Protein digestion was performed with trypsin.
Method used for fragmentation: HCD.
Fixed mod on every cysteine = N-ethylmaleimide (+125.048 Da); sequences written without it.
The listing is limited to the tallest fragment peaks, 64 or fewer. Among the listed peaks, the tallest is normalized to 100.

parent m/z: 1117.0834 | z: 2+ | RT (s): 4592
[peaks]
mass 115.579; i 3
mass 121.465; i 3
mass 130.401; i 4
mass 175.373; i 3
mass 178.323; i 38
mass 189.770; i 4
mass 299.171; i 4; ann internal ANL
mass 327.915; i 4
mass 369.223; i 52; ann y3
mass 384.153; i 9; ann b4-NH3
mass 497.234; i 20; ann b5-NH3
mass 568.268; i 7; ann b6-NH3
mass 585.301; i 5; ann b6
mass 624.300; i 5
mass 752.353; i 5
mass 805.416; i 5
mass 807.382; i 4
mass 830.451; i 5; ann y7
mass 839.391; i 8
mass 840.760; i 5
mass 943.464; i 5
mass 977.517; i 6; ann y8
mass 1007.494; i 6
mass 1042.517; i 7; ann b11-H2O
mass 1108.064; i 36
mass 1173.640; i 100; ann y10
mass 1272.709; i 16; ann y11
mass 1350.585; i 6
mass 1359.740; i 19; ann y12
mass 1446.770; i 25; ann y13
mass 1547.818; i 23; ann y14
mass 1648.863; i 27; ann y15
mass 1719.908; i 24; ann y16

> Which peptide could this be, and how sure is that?
QSANLATTSSVPVFANYIPPR, 0.99

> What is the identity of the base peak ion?
Identity of m/z 1173.640: y10 - the last 10 residues (PVFANYIPPR), charge 1+.